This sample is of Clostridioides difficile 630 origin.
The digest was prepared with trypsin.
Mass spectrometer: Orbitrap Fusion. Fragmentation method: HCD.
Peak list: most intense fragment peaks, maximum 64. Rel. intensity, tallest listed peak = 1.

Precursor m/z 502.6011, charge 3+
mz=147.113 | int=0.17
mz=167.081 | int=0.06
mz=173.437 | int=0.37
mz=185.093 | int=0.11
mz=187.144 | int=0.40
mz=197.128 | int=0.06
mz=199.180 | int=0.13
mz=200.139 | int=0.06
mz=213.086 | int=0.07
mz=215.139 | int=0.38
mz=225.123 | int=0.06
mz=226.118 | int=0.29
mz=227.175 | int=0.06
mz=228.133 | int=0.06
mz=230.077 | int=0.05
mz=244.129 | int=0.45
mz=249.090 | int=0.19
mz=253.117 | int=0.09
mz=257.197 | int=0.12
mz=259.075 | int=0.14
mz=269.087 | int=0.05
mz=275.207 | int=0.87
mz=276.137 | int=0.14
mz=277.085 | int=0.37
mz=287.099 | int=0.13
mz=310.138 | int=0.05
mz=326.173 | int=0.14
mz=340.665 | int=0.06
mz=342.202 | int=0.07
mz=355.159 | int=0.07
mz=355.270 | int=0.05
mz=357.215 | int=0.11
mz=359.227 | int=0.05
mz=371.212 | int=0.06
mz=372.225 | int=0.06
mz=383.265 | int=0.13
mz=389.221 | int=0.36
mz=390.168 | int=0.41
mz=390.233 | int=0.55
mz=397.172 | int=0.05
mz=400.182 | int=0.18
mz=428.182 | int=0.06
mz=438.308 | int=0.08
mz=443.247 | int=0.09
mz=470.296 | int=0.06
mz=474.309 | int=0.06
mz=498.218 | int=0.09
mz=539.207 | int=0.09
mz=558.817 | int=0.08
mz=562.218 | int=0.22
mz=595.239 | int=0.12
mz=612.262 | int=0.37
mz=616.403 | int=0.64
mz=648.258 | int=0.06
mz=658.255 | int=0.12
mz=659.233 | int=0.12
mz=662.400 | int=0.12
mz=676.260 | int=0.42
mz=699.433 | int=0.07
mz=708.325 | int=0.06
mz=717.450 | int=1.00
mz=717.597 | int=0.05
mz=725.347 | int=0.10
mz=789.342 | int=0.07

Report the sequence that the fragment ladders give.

Given a precursor m/z of 502.6011 and a charge of 3+, the neutral mass equals 1504.781 Da.

For the y series, read from the C-terminus and start from water plus a proton (19.018):
y1 147.113: +128.095 = K
y2 275.207: +128.094 = K
y3 390.233: +115.026 = D
y5 616.403: +226.170 = a gap consistent with L/I + L/I
y6 717.450: +101.047 = T
Mass difference, last y ion to MH+: 788.34 = an unassigned stretch

b series, read from the N-terminus, beginning at a proton (1.007):
b2 277.085: +276.078 = a gap that could be E + M(+15.99)
b3 390.168: +113.083 = L/I
b5 562.218: +172.050 = a gap that could be D + G
b6 676.260: +114.042 = N
b7 789.342: +113.082 = L/I

That gives <gap 276.078>L<gap 172.050>NLT<gap 226.170>DKK; these steps do not settle the rest. L stands for leucine or isoleucine, which have the same mass.

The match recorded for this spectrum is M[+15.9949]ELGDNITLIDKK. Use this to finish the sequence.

The gap of 276.078 is M[+15.9949]E, calculated 276.078.
The gap of 172.050 is GD, calculated 172.048.
The gap of 226.170 is LI, calculated 226.168.
Whole peptide: calculated 1504.781 Da, measured 1504.781.

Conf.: very strong
Identified fragments:
y6 717.450
y2 275.207
y5 616.403
y3 390.233
DK internal 244.129
b6 676.260
b3 390.168
IT-CO internal 187.144
IT internal 215.139
b6-CH4SO 612.262
b2 277.085
b5 562.218
a2 249.090
LGDN internal 400.182
y1 147.113
b2-H2O 259.075
b3-CH4SO 326.173
GDN internal 287.099
LI-CO internal 199.180
y2-H2O 257.197
b6-H2O 658.255
b6-NH3 659.233
IDK internal 357.215
b7-CH4SO 725.347
b5-CH4SO 498.218
TLID internal 443.247
y10^2 558.817
LID internal 342.202
b7 789.342
y6-H2O 699.433
b2-CH4SO 213.086
NI internal 228.133
LI internal 227.175
y3-H2O 372.225
NI-CO internal 200.139
IT-H2O internal 197.128
LIDK internal 470.296
DN internal 230.077
y6^2 359.227